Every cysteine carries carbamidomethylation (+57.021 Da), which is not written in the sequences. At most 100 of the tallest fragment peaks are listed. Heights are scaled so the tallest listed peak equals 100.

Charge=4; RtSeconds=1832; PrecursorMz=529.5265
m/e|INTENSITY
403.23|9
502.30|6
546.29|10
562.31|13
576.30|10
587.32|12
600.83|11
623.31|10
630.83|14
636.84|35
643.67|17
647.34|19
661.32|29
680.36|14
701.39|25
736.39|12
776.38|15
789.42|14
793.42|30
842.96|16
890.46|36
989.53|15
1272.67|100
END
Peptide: SVDEVNAKPWVTKDELER [almost certain]
Mods: none
Mass error: +5.9 ppm
Share of listed intensity explained: 69%
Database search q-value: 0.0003
Explained peaks: y4 (546.29) | y14 3+ (562.31) | y10 2+ (636.84) | y16 3+ (643.67) | y5 (661.32) | y12 2+ (736.39) | y6 (789.42) | y13 2+ (793.42) | y14 2+ (842.96) | y7 (890.46) | y8 (989.53) | y10 (1272.67)

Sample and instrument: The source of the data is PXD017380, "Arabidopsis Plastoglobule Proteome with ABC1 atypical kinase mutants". The sample was prepared from Arabidopsis thaliana. Proteins were cut into peptides with trypsin. What were the spectra measured on? Q Exactive.